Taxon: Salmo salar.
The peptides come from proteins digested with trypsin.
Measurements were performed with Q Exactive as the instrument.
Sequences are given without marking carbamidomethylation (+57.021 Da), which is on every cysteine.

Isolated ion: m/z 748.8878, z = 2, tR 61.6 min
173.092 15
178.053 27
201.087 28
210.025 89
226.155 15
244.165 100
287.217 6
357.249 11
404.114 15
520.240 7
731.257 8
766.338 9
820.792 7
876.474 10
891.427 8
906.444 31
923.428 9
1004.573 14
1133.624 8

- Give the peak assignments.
  * 244.17 = y2
* 357.25 = y3
* 876.47 = y7
* 1004.57 = y8
* 1133.62 = y9
* 201.09 = b2
* 226.16 = y2-H2O
* 766.34 = b6-H2O
* 173.09 = a2
* 520.24 = int. YNIE

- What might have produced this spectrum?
  - AEYEKYNIELPK (prob. 0.99)

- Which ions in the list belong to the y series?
  y2, y3, y7, y8 and y9.